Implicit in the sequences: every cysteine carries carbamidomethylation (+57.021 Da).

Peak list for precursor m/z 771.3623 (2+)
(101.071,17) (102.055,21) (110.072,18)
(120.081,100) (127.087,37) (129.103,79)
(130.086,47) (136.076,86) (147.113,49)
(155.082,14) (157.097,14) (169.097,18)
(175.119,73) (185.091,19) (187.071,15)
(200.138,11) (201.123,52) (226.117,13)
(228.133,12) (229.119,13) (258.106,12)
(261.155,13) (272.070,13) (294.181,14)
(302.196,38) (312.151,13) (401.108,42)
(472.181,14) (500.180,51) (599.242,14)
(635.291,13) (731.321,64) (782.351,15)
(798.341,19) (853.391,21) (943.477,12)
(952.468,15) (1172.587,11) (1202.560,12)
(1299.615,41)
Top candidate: [Gln->pyro-Glu]-QCEVVLVGCGAPNR
Confidence: strong, 90%
Lower-ranked matches: -
PTMs: cyclisation to pyroglutamate on the N-terminus; Chemical formula: C63H104N20O21S2; Error: -1.7 ppm; Cleavages seen: 6 of 13; Organism: Phaeodactylum tricornutum; Residues the ladder does not order: Q1-C2, L6-V7, G8-N13
Fragment annotation:
175.119	y1 +R
731.321	y7
943.477	y9 +LV
272.070	b2 +[Gln->pyro-Glu]-QC
401.108	b3 +E
500.180	b4 +V
599.242	b5 +V
226.117	internal-GAP
101.071	Q immonium
102.055	E immonium

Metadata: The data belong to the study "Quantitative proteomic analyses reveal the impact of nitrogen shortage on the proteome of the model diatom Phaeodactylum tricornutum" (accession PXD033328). organism=Phaeodactylum tricornutum. The sample: strain: Pt1 CCMP2561; material: cells; time: 7 days. Digestion protease: trypsin. The mass spectrometer used was Q Exactive HF, with HCD as the fragmentation method.